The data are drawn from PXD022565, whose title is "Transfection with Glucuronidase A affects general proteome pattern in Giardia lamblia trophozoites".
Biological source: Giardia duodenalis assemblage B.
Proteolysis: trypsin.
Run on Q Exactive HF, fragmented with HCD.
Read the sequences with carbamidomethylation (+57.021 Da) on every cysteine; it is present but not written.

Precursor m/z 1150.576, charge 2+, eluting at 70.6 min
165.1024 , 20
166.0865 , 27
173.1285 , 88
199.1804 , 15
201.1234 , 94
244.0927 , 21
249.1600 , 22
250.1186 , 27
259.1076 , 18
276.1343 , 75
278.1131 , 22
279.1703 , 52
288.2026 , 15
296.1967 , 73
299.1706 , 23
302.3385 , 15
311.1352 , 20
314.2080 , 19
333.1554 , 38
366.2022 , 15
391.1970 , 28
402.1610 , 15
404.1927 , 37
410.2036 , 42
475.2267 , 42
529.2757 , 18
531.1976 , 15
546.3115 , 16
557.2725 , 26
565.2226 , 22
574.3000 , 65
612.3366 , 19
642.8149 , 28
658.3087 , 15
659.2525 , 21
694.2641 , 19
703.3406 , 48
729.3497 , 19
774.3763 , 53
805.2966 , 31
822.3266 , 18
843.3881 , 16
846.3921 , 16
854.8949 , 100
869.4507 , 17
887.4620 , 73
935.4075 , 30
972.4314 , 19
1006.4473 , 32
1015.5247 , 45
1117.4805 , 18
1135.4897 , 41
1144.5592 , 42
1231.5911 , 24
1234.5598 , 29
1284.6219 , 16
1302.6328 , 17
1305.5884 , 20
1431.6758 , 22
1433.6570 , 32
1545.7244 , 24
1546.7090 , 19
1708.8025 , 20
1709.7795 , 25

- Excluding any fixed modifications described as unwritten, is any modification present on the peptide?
  Negative.

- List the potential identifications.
  FQGAAVEALQESAENYIISLF
Assignment confidence: 99%

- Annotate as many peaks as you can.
  276.1343 is b2, 296.1967 is internal-IIS-H2O, 887.4620 is b9, 574.3000 is b6, 774.3763 is b8, 279.1703 is y2, 703.3406 is b7, 1015.5247 is b10, 475.2267 is b5, 1144.5592 is b11, 333.1554 is b3, 404.1927 is b4, 391.1970 is internal-NYI, 166.0865 is y1, 557.2725 is b6-NH3, 1545.7244 is b15, 1231.5911 is b12, 299.1706 is internal-GAAV, 1431.6758 is b14, 314.2080 is internal-IIS, 259.1076 is b2-NH3, 1302.6328 is b13, 869.4507 is b9-H2O, 1284.6219 is b13-H2O, 402.1610 is internal-SAEN, 366.2022 is y3

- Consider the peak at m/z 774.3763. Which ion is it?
  The peak at m/z 774.3763 is b8: the first 8 residues (FQGAAVEA), charge 1+.

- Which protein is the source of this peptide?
  Histone H3 (QR46_0952, A0A132NYB8), residues 88 to 108.

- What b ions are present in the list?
  b2, b3, b4, b5, b6, b7, b8, b9, b10, b11, b12, b13, b14 and b15.

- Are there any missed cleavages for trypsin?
  No site was missed.